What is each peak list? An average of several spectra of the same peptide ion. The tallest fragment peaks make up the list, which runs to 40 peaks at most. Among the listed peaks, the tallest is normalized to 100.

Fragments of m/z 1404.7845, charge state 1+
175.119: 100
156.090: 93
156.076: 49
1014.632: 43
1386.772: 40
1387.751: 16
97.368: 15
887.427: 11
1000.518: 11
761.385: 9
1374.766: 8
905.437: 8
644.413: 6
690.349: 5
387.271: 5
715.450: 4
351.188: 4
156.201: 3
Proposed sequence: FGGESVLAGSIIVR, 0.90
Theoretical neutral mass: 1403.7773 Da
Matched intensity: 60%
Bond coverage: 6 of 13
Protein match: Large ribosomal subunit protein bL27 (rpmA, P0A7L8)
Residues: 26-39
Residues the ladder does not order: F1-E4, S5-L7, G9-S10, I12-V13
Fragment matches: 175.119 y1, 387.271 y3, 644.413 y6, 690.349 b7, 715.450 y7, 761.385 b8, 887.427 b10-H2O, 905.437 b10, 1000.518 b11-H2O, 1014.632 y10, 1386.772 prec-H2O, 1387.751 prec-NH3

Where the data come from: organism=Escherichia coli. Fragmented using HCD.